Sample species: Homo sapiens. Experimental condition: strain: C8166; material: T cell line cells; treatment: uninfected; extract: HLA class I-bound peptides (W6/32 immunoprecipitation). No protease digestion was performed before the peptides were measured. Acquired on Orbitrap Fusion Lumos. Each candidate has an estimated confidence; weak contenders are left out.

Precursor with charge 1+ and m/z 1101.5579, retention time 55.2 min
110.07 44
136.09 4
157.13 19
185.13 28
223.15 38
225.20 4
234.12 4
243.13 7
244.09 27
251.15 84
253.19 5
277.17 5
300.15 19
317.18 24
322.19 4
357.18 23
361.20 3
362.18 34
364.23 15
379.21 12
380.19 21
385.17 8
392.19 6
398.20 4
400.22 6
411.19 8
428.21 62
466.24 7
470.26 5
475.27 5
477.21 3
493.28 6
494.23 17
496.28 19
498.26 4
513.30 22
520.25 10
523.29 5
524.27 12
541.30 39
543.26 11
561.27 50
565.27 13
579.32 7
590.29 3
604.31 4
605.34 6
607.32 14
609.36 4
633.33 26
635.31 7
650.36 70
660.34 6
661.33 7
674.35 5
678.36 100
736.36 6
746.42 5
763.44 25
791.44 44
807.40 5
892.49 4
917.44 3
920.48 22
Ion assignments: 561.27: y4, 674.35: y5, 917.44: y7, 185.13: b2, 300.15: b3, 428.21: b4, 541.30: b5, 678.36: b6, 791.44: b7, 920.48: b8, 543.26: y4-H2O, 411.19: b4-NH3, 523.29: b5-H2O, 524.27: b5-NH3, 660.34: b6-H2O, 661.33: b6-NH3, 157.13: a2, 400.22: a4, 513.30: a5, 650.36: a6, 763.44: a7, 892.49: a8, 223.15: int(LH-CO), 243.13: int(LE), 244.09: int(DQ), 251.15: int(LH), 357.18: int(IDQ), 362.18: int(HLE-H2O), 364.23: int(LHL), 379.21: int(QLH), 380.19: int(HLE), 470.26: int(IDQL), 493.28: int(LHLE), 494.23: int(DQLH), 110.07: imm. H
First choice: AIDQLHLEY (0.99)
Modified residues: none; Molecular formula: C50H76N12O16; Explained intensity: 80%; Bond coverage: 7 of 8; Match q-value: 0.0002; Measured neutral mass: 1100.551 Da; Stretches of unproven order: A1-I2